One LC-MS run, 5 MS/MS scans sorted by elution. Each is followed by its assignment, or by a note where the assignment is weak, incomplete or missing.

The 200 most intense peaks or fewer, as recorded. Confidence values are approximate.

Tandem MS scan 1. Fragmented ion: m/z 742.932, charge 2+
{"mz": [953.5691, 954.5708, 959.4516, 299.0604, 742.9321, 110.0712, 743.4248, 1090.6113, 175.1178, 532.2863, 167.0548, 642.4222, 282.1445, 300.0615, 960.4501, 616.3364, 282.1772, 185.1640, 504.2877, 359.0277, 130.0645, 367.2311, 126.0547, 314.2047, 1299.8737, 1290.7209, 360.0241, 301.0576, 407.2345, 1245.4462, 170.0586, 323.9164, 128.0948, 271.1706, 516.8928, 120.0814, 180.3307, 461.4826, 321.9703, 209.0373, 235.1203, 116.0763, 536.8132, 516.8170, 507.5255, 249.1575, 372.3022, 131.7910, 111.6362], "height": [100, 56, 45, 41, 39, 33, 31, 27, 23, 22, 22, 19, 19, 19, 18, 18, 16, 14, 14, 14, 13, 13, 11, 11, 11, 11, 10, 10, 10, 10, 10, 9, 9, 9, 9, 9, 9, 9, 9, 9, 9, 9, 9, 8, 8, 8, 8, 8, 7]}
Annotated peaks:
175.12 y1 +R
642.42 y6
953.57 y9 +PVD
1090.61 y10 +H
1290.72 y12 +SI
282.14 b3 +PPS
532.29 b5 +IH
271.17 y2-NH3
536.81 y10-H2O^2
504.29 a5
742.93 parent^2
110.07 imm. H
954.57 y9+i
Possible identities: {"PPSIHPVDLVAALR": "90%"}
Chemical formula: C68H113N19O18 | Bonds covered: 6 of 13 | From protein: Putative Helicase (C-terminal) (NITMOv2_2415, A0A0K2GCZ6) | Residues: 2-15 | Organism: Nitrospira moscoviensis

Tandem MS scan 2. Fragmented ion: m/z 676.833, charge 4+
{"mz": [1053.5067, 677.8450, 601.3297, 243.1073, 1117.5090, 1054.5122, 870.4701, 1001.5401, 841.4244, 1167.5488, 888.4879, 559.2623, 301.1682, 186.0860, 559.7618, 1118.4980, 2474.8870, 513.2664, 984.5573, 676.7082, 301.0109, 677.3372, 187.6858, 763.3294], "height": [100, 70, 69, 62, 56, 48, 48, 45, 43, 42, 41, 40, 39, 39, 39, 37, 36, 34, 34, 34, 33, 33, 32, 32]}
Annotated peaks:
1117.51 y9
559.26 y9^2
601.33 b6
301.17 b6^2
888.49 b9 +LSS
1053.51 y9-CH4SO
1167.55 y10-CH4SO
513.27 b5-NH3
870.47 b9-H2O
243.11 int GGQ
559.76 y9^2+i
1054.51 y9-CH4SO+i
Possible identities: {"KSTNVALSSIMGGQVNPDEVAHFM(ox)R": "60%"}

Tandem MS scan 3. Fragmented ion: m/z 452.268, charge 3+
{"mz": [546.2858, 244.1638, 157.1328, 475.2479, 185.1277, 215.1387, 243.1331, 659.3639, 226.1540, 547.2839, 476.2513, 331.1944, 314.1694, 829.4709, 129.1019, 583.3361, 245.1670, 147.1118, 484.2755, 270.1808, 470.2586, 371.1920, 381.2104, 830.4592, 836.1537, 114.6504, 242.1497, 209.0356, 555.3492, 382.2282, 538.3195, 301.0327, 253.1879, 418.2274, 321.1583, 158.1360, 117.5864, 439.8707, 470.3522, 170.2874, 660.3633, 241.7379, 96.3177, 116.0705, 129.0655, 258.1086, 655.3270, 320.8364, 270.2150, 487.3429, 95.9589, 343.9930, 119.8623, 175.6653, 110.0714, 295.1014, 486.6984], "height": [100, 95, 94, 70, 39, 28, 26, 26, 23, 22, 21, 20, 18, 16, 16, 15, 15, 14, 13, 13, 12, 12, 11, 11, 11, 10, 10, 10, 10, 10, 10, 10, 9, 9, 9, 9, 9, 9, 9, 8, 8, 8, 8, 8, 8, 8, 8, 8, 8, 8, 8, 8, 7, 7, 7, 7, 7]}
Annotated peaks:
147.11 y1 +K
244.16 y2 +P
331.19 y3 +S
418.23 y4 +S
475.25 y5 +G
546.29 y6 +A
659.36 y7 +L
829.47 y9 +GL
185.13 b2 +AL
314.17 b3 +E
583.34 b6 +LVG
129.10 y1-H2O
226.15 y2-H2O
157.13 a2
555.35 a6
129.07 int AG
215.14 int LE-CO
242.15 int LAG
243.13 int LE
270.18 int LVG
158.14 a2+i
245.17 y2+i
476.25 y5+i
547.28 y6+i
660.36 y7+i
Possible identities: {"ALELVGLLAGSSPK": "90%"}
Chemical formula: C61H107N15O19 | Bonds covered: 11 of 13

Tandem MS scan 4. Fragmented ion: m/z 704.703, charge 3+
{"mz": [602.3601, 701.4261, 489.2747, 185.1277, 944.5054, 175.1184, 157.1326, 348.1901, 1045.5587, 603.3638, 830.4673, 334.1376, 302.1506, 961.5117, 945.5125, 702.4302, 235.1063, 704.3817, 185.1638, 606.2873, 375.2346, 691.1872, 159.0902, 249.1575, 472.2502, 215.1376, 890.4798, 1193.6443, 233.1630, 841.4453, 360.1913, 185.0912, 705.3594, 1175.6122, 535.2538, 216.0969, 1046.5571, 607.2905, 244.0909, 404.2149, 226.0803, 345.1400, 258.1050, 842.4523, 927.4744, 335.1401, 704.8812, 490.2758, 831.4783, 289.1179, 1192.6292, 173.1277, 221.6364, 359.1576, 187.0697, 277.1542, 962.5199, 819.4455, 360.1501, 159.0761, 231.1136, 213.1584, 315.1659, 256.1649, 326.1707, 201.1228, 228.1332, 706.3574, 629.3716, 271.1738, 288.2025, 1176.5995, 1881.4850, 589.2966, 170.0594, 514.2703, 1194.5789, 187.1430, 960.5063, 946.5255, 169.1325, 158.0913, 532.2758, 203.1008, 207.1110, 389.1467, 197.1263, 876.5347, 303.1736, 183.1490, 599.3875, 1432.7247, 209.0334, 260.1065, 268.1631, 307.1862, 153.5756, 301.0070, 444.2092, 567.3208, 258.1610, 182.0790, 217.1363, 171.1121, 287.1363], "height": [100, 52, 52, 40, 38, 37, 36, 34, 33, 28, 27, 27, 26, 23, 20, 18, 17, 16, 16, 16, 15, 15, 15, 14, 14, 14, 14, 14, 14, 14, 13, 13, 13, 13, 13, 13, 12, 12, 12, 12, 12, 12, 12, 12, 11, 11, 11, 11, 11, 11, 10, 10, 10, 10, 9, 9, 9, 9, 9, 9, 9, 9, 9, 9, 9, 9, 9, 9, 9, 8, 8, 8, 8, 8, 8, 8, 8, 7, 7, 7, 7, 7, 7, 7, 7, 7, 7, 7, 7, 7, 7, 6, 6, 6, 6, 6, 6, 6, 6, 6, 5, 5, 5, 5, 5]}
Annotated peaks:
175.12 y1 +R
288.20 y2 +I
375.23 y3 +S
489.27 y4 +N
602.36 y5 +I
701.43 y6 +V
830.47 y7 +E
944.51 y8 +N
1045.56 y9 +T
1192.63 y10 +F
185.13 b2 +IA
348.19 b3 +Y
158.09 y1-NH3
271.17 y2-NH3
472.25 y4-NH3
927.47 y8-NH3
1175.61 y10-NH3
157.13 a2
173.13 int SI-CO
185.09 int TT-H2O
185.16 int VI-CO
187.14 int LT-CO
197.13 int LT-H2O
201.12 int SI
203.10 int TT
207.11 int AY-CO
213.16 int VI
215.14 int LT
216.10 int TN
226.08 int NE-H2O
228.13 int IN
235.11 int AY
244.09 int NE
249.16 int YL-CO
258.11 int EQ
277.15 int YL
315.17 int INS
345.14 int TNE
359.16 int TEQ
444.21 int TNEV
490.28 y4+i
603.36 y5+i
702.43 y6+i
945.51 y8+i
1046.56 y9+i
Possible identities: {"IAYLTTEQFTNEVINSIR": "99%"}
Chemical formula: C94H150N24O31 | Bonds covered: 12 of 17 | From protein: Chromosomal replication initiator protein DnaA (dnaA, A0A0K2G696) | Residues: 177-194 | Organism: Nitrospira moscoviensis
Apparently also in the isolation window: DAFIAALVAMGAEK (2+, m/z 703.87): b2 187.07, b3 334.14, y4 404.21, y5 535.25, b6 589.30, y6 606.29, y7 705.36

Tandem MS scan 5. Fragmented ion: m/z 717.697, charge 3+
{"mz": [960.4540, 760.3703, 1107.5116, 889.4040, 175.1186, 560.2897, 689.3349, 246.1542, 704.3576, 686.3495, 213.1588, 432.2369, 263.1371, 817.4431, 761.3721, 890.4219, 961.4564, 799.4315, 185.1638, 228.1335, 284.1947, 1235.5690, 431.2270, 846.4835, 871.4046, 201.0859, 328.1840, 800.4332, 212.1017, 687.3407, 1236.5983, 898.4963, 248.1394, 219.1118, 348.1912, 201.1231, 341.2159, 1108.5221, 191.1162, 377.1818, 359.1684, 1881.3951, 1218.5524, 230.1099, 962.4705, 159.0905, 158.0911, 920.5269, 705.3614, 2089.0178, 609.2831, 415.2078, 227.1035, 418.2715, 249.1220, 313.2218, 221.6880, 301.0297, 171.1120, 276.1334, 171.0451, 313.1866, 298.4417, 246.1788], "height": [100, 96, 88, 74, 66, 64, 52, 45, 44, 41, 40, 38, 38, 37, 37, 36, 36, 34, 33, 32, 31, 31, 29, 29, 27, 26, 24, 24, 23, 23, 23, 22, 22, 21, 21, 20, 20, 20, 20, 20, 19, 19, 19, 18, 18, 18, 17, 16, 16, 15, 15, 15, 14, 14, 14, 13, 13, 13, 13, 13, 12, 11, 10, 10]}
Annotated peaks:
175.12 y1 +R
246.15 y2 +A
432.24 y3 +W
560.29 y4 +Q
689.33 y5 +E
760.37 y6 +A
889.40 y7 +E
960.45 y8 +A
1107.51 y9 +F
1235.57 y10 +Q
230.11 b2 +QT
377.18 b3 +F
704.36 b6 +VLD
817.44 b7 +L
158.09 y1-NH3
415.21 y3-NH3
871.40 y7-H2O
1218.55 y10-NH3
609.28 y10-H2O^2
212.10 b2-H2O
359.17 b3-H2O
686.35 b6-H2O
687.34 b6-NH3
799.43 b7-H2O
898.50 b8-H2O
185.16 int VL-CO
191.12 int FA-CO
201.09 int AE
213.16 int VL
219.11 int FA
228.13 int VQ
248.14 int QF-CO
249.12 int TF
276.13 int QF
328.18 int VLD
341.22 int LVQ
348.19 int TFV
159.09 imm. W
705.36 b6+i
761.37 y6+i
800.43 b7-H2O+i
961.46 y8+i
1108.52 y9+i
Possible identities: {"QTFVLDLVQFAEAEQWAR": "99%"}
Chemical formula: C99H147N25O29 | Bonds covered: 14 of 17 | From protein: Uncharacterized protein (NITMOv2_2441, A0A0K2GDA6) | Residues: 98-115 | Organism: Nitrospira moscoviensis

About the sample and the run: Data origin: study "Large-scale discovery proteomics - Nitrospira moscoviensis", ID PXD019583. Species sampled: Nitrospira moscoviensis. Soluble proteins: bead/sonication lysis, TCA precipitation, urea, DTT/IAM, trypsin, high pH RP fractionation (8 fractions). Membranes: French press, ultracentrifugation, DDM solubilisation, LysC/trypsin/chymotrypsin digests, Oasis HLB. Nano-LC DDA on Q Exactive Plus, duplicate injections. Sample details: run type: fraction series; strain: M-1; genome: NZ_CP011801.1; material: cells; medium: NOB mineral salts medium with nitrite; setting: membrane bioreactor, steady state; extract: soluble protein fraction, high pH reversed-phase fractionated; fraction: high pH fraction 7. Proteins were subjected to digestion with trypsin.